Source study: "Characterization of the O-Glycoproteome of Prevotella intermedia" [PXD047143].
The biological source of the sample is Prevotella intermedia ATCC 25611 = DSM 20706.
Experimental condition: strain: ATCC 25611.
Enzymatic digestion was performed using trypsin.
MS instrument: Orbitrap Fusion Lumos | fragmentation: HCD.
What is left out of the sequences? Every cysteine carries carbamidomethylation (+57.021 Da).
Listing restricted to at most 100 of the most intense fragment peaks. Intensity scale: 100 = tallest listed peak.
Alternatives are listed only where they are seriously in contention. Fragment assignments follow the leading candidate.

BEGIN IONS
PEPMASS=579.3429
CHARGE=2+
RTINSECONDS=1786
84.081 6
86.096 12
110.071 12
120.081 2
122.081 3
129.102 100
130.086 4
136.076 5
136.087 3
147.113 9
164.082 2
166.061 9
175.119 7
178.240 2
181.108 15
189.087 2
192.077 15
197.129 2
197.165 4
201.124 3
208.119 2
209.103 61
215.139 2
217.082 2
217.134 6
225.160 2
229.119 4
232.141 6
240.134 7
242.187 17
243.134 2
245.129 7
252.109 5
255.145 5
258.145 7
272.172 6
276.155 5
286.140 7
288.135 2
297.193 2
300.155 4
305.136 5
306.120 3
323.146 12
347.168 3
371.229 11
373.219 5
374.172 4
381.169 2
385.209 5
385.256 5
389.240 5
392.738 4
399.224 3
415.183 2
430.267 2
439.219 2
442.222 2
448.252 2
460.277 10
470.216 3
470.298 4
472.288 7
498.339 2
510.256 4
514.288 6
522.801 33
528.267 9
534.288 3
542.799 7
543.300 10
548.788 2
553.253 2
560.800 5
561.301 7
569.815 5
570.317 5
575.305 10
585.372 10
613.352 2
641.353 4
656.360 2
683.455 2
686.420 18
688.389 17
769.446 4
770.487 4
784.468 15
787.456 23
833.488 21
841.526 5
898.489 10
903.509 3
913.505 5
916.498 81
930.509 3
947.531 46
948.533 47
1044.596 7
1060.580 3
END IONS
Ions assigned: y1 at 147.11 | y2 at 276.16 | y3 at 389.24 | y4 at 460.28 | y5 at 575.31 | y6 at 688.39 | y7 at 787.46 | y8 at 916.50 | y9 at 1044.60 | y9++ at 522.80 | b2 at 242.19 | b3 at 371.23 | b4 at 470.30 | b7 at 769.45 | y1-H2O at 129.10 | y1-NH3 at 130.09 | y2-H2O at 258.15 | y8-H2O at 898.49 | y9-NH3++ at 514.29 | b2-NH3 at 225.16 | int(IDA) at 300.16 | int(VIDA) at 399.22 | imm. K-NH3 at 84.08 | imm. L/I at 86.10
Candidate sequences:
* IKEVIDALEK	confident
PTMs: none
Formula: C52H92N12O17
Theoretical neutral mass: 1156.6703 Da
Explained intensity: 42%
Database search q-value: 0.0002
Measured neutral mass: 1156.671 Da